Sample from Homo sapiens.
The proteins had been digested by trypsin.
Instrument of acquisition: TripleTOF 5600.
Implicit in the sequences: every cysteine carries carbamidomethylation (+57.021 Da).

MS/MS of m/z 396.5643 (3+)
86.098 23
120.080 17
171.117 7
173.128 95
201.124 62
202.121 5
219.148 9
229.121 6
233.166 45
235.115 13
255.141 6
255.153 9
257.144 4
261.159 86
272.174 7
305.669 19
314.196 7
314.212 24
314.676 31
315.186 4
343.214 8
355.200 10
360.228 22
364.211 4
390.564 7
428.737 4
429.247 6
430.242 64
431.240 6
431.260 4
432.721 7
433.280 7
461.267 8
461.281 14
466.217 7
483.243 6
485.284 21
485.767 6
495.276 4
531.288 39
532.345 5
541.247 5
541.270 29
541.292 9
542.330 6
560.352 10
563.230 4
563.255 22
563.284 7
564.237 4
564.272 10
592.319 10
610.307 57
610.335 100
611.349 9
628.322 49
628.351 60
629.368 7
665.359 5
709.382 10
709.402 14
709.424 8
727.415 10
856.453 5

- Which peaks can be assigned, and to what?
  610.335: y(6)-H2O, 173.128: a(2), 261.159: internal LF, 430.242: y(4), 201.124: b(2), 628.351: y(6), 233.166: internal LF-CO, 531.288: y(5), 314.676: y(6) 2+, 314.212: b(3), 86.098: Imm-L/I, 360.228: internal LFV, 485.284: y(9)-H2O 2+, 305.669: y(6)-H2O 2+, 120.080: Imm-F, 709.402: y(7)-H2O, 461.281: b(4), 560.352: b(5), 727.415: y(7), 355.200: y(7)-H2O 2+, 343.214: y(3), 272.174: y(2), 390.564: precursor-H2O 3+, 255.141: y(2)-NH3, 485.767: y(9)-NH3 2+, 542.330: b(5)-H2O, 856.453: y(8)-H2O, 428.737: y(8)-H2O 2+, 257.144: y(5)-H2O 2+, 364.211: y(7) 2+

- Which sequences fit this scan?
  SILFVPTSAPR
Assignment confidence: 99%
Other contenders: -

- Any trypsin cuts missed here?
  No.